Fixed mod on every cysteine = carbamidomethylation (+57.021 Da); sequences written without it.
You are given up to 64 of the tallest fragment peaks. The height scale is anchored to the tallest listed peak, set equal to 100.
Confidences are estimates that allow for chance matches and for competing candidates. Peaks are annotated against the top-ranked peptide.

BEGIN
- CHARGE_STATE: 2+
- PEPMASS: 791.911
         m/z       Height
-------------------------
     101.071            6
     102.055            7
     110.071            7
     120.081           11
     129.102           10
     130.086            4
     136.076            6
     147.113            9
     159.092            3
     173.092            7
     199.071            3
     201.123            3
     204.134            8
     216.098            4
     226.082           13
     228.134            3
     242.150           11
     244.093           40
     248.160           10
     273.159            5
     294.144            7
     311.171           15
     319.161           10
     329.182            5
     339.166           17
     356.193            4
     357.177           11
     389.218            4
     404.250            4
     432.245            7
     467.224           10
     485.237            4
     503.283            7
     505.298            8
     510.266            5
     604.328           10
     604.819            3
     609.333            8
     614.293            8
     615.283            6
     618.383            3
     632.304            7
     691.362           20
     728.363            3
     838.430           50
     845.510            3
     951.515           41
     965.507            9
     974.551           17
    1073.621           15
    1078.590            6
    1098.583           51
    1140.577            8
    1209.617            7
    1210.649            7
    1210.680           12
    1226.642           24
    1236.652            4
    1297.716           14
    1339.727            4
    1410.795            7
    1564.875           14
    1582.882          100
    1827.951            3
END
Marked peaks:
* 147.113 = y1+
* 204.134 = y2+
* 319.161 = y3+
* 432.245 = y4+
* 503.283 = y5+
* 604.328 = y6+
* 691.362 = y7+
* 838.430 = y8+
* 951.515 = y9+
* 1098.583 = y10+
* 1226.642 = y11+
* 1339.727 = y12+
* 244.093 = b2+
* 357.177 = b3+
* 485.237 = b4+
* 632.304 = b5+
* 129.102 = y1-H2O+
* 130.086 = y1-NH3+
* 1209.617 = y11-NH3+
* 604.819 = y11-H2O++
* 226.082 = b2-H2O+
* 339.166 = b3-H2O+
* 467.224 = b4-H2O+
* 614.293 = b5-H2O+
* 615.283 = b5-NH3+
* 728.363 = b6-NH3+
* 102.055 = a1+
* 216.098 = a2+
* 329.182 = a3+
* 173.092 = internal-TA
* 228.134 = internal-NI
* 242.150 = internal-IQ
* 356.193 = internal-NIQ
* 389.218 = internal-IQF
* 101.071 = immonium Q
* 120.081 = immonium F
Ranking:
1. ENIQFIFSTAIDGK, weak, 60%
2. ENIQFIFSTALDGK, very weak, 35%
Leucine and isoleucine cannot be told apart here.
Neutral mass: 1581.807 Da

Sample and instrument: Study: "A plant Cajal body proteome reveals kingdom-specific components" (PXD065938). Material from Nicotiana benthamiana was analysed. Sample details: material: leaf nuclear fractions and isolated Cajal bodies; extract: fluorescence-activated sorted nuclei and particles, crosslink reversed; method: label-free, Orbitrap Exploris 480, top20 HCD; pooled peak list. enzyme=trypsin. These are deconvoluted peaks, so an ion of higher charge, the precursor included, can appear at its 1+ m/z.